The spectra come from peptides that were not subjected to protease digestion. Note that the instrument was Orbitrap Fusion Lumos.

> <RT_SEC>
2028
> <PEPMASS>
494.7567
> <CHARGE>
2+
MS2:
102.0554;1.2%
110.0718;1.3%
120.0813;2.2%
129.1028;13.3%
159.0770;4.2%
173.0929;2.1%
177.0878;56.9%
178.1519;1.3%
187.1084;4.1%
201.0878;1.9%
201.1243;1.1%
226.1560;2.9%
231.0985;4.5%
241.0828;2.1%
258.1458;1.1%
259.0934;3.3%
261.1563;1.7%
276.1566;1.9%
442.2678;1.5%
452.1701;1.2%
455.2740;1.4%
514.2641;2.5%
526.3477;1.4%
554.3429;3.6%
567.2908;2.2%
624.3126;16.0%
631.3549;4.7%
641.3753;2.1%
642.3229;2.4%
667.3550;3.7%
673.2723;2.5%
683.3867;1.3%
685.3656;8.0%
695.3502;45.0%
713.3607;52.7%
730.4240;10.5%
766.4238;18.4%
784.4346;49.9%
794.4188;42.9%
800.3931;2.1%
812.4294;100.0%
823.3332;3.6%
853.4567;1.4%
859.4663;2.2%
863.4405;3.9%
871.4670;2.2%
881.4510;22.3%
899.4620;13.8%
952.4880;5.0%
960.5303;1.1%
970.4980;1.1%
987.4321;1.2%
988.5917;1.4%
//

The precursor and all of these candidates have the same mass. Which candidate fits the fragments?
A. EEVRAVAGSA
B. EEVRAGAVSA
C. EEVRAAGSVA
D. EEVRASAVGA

EEVRAGAVSA, labeled B. Matched b and y ion counts: 8 for A, 11 for B, 9 for C and 6 for D.

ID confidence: 0.99
Identified fragments: b8 812.4294, y2 177.0878, b7 713.3607, a8 784.4346, b7-H2O 695.3502, b8-H2O 794.4188, b9-H2O 881.4510, b6-H2O 624.3126, b9 899.4620, y8 730.4240, a7 685.3656, y7 631.3549, a2 231.0985, y2-H2O 159.0770, internal-VS 187.1084, b2 259.0934, b4 514.2641, b6 642.3229, y9 859.4663, a9 871.4670, b5-H2O 567.2908, b2-H2O 241.0828, y3 276.1566, a1 102.0554, y3-H2O 258.1458